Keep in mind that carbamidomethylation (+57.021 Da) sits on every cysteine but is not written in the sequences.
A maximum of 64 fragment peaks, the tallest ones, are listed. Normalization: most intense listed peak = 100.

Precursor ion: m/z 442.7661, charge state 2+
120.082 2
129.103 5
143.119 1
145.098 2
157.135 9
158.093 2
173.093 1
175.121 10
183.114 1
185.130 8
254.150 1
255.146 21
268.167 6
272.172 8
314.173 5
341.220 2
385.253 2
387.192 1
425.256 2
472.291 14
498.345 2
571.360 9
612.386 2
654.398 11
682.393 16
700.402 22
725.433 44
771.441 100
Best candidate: LSEGIPIR (prob. 0.80)
Ions assigned: 771.441 y7, 175.121 y1, 268.167 int(GIP), 498.345 y4, 158.093 y1-NH3, 183.114 b2-H2O, 387.192 b4

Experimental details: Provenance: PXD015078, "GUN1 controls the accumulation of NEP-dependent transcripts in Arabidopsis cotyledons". This sample is of Arabidopsis thaliana origin. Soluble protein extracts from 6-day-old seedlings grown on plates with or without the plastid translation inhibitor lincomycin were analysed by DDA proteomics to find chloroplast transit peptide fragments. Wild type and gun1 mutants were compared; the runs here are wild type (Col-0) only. Sample conditions: strain: Col-0; genotype: wild type; material: seedlings (cotyledons); treatment: lincomycin; time: 6 days after sowing; extract: soluble protein fraction. Protease used: trypsin. Instrument = Q Exactive.